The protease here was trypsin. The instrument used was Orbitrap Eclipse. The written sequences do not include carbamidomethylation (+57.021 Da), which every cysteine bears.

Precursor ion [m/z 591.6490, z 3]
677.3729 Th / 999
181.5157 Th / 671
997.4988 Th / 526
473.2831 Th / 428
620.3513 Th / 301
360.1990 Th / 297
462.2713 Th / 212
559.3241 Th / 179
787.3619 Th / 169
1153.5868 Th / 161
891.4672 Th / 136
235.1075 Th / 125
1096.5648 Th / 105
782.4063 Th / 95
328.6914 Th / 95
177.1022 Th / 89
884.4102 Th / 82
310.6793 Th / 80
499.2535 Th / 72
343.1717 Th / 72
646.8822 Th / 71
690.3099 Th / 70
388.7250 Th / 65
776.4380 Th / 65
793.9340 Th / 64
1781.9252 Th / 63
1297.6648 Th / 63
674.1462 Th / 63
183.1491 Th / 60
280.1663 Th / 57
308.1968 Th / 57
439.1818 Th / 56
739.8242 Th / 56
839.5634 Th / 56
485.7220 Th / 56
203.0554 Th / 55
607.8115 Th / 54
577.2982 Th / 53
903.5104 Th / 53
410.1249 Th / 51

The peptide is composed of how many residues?
Peptide length = 17 residues.

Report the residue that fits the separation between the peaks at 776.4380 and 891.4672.
The difference is 115.0292, which corresponds to aspartate (D), residue mass 115.0269.

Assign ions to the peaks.
360.1990 y3, 473.2831 y4, 620.3513 y5, 310.6793 y5^2, 677.3729 y6, 776.4380 y7, 388.7250 y7^2, 891.4672 y8, 607.8115 y11^2, 308.1968 b3, 462.2713 b5, 559.3241 b6, 997.4988 b10, 1096.5648 b11, 1153.5868 b12, 343.1717 y3-NH3, 183.1491 a2, 439.1818 internal-PPED

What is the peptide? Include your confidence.
LPPPGPPPEDVGFLQGR
Estimated confidence: strong, 95%
Alternative assignments: PLPPGPPPEDVGFLQGR (very weak, 5%)

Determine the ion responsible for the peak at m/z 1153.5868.
m/z 1153.5868 = b12; the first 12 residues (LPPPGPPPEDVG), charge 1+.